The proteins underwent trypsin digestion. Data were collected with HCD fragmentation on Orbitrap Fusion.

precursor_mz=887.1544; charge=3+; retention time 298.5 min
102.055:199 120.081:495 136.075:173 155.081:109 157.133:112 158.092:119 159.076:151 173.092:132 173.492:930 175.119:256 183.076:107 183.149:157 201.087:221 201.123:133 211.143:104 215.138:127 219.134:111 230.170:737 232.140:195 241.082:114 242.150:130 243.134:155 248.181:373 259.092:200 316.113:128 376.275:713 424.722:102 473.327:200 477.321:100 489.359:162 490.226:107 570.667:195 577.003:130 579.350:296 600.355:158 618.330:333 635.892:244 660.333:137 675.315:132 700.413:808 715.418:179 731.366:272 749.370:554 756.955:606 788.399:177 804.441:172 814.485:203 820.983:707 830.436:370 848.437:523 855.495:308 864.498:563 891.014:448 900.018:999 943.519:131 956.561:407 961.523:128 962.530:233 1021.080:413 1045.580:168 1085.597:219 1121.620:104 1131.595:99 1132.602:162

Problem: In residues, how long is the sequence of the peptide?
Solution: A total of 20 residues.

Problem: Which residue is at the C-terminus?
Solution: Leucine or isoleucine, written L/I.

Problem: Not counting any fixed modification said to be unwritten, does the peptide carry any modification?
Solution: Yes. Reportable: a TMT 6/10/11-plex tag on the N-terminus and a TMT 6/10/11-plex tag on K6.

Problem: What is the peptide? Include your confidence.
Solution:
1. [+229.1629]-QLEAEK[+229.1629]LELQSALEEAEASL, 0.99

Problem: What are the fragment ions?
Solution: y2 = 219.134 | b3 = 600.355 | b6 2+ = 579.350 | b7 2+ = 635.892 | b8 2+ = 700.413 | b9 2+ = 756.955 | b10 2+ = 820.983 | b11 2+ = 864.498 | b12 2+ = 900.018 | b13 2+ = 956.561 | b14 2+ = 1021.080 | b15 2+ = 1085.597 | y2-H2O = 201.123 | b11-H2O 2+ = 855.495 | b12-H2O 2+ = 891.014 | Imm-E = 102.055 | cleaved tag = 230.170

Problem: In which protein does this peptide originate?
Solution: Myosin-7 (MYH7, P79293), residues 1532 to 1551; the same sequence is also encoded elsewhere (other genes: 10).